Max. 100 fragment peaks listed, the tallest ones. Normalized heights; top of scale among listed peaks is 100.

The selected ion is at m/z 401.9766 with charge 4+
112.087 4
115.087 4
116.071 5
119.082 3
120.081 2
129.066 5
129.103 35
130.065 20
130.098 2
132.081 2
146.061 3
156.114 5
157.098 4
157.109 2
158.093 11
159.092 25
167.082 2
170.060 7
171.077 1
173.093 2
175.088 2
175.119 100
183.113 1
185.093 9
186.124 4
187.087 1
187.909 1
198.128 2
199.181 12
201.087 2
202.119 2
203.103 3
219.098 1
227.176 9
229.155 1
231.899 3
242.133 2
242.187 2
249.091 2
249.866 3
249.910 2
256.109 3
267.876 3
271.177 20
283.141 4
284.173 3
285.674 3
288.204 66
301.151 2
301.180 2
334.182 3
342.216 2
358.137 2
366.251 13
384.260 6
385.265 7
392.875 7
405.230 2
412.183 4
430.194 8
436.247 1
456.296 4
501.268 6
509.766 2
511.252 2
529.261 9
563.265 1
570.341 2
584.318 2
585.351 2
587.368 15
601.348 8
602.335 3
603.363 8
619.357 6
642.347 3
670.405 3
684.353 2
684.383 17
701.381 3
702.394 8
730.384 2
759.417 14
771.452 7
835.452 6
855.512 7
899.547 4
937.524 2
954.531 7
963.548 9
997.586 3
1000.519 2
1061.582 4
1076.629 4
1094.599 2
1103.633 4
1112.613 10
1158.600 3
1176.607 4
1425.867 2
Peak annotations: 175.119 (y(1) +R), 288.204 (y(2) +L), 587.368 (y(4) +WL), 835.452 (y(6) +TM[Oxidation]), 963.548 (y(7) +K), 1076.629 (y(8) +L), 301.151 (b(3) +N[Deamidated]GK), 430.194 (b(4) +E), 529.261 (b(5) +V), 642.347 (b(6) +L), 436.247 (b(8)++ +KT), 509.766 (b(9)++ +M[Oxidation]), 157.109 (y(1)-H2O), 158.093 (y(1)-NH3), 271.177 (y(2)-NH3), 384.260 (y(3)-NH3), 570.341 (y(4)-NH3), 285.674 (y(4)-NH3++), 670.405 (y(5)-CH4SO), 771.452 (y(6)-CH4SO), 899.547 (y(7)-CH4SO), 1425.867 (y(12)-CH4SO), 283.141 (b(3)-H2O), 412.183 (b(4)-H2O), 511.252 (b(5)-H2O), 954.531 (b(9)-CH4SO), 1000.519 (b(9)-H2O), 501.268 (a(5)), 186.124 (int. GK), 199.181 (int. LL-CO), 227.176 (int. LL), 242.187 (int. LK), 249.091 (int. TM[Oxidation]), 563.265 (int. KTM[Oxidation]W), 112.087 (Imm-R-NH3), 159.092 (Imm-W)
Possible sequences:
1) N[Deamidated]GKEVLKTM[Oxidation]WLLR [firm]
Molecular formula: C72H121N19O20S; Theoretical neutral mass: 1603.8756 Da; Bonds covered: 9 of 12; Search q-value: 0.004; From protein: Avidin (AVD, P02701); Protein positions: 112-124; Measured neutral mass: 1603.877 Da

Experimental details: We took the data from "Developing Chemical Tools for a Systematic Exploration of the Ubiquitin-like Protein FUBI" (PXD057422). The specimen is from Homo sapiens. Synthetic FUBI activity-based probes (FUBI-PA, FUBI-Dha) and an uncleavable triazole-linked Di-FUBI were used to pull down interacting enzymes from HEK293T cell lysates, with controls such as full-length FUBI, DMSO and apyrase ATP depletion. Sample details: strain: HEK293T; material: cell lysate pulldown; extract: neutravidin affinity pulldown. The peptides result from digestion with trypsin. Instrument used: Orbitrap Exploris 480. Fragment m/z values are singly charged equivalents where a charge could be assigned, and as recorded otherwise.